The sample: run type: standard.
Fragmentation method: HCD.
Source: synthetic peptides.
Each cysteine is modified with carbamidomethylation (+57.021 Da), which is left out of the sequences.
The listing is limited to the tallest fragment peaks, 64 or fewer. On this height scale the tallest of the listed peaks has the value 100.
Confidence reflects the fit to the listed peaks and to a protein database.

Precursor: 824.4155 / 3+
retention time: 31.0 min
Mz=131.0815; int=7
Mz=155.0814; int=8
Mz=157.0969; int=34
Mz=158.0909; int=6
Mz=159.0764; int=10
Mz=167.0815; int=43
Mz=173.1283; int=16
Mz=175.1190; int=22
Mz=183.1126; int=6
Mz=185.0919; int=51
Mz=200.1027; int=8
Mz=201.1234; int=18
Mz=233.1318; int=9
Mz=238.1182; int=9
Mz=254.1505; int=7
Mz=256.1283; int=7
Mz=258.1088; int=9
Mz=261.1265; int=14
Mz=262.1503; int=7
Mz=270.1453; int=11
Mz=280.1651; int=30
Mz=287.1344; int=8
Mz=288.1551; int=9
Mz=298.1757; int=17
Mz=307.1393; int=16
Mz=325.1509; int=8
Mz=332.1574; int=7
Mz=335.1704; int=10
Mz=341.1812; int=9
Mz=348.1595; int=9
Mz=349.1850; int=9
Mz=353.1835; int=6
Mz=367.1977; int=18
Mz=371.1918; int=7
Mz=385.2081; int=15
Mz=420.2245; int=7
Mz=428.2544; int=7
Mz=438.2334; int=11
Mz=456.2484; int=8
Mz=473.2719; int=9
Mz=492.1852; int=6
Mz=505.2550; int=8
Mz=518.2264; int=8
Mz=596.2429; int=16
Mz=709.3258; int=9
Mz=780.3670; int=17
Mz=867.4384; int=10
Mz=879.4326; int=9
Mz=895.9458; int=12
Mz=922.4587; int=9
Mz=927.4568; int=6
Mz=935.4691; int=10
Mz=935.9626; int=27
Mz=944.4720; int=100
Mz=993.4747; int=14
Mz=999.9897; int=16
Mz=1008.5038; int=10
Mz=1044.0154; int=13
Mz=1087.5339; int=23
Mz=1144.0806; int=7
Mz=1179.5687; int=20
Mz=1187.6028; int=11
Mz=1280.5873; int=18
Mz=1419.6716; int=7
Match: PSLSAQPGPTVRTGENVALSCSSR [99%]
Chemical formula: C101H171N33O37S
Calculated mass: 2470.2234 Da
Mass error: +0.5 ppm
Residues whose order the peaks leave open: P9-R12, T13-E15, S20-C21
Peak labels: {"SA-CO internal": 131.0815, "PG internal": 155.0814, "a2": 157.0969, "y1-NH3": 158.0909, "SA internal": 159.0764, "b2-H2O": 167.0815, "SL-CO internal": 173.1283, "y1": 175.1190, "SL-H2O internal": 183.1126, "b2": 185.0919, "AQ internal": 200.1027, "SL internal": 201.1234, "GPT-H2O internal": 238.1182, "GPT internal": 256.1283, "y2": 262.1503, "SLS-H2O internal": 270.1453, "b3-H2O": 280.1651, "SAQ internal": 287.1344, "SLS internal": 288.1551, "b3": 298.1757, "y3-NH3": 332.1574, "y3": 349.1850, "PGPT internal": 353.1835, "b4-H2O": 367.1977, "b4": 385.2081, "b5-H2O": 438.2334, "b5": 456.2484, "y4-NH3": 492.1852, "y5": 596.2429, "y6": 709.3258, "y7": 780.3670, "y16++": 867.4384, "y8": 879.4326, "y17++": 895.9458, "y18-H2O++": 935.4691, "y18-NH3++": 935.9626, "y18++": 944.4720, "y9": 993.4747, "y19-NH3++": 999.9897, "y19++": 1008.5038, "y20++": 1044.0154, "y21++": 1087.5339, "y22++": 1144.0806, "y23++": 1187.6028, "y12": 1280.5873, "y13-NH3": 1419.6716}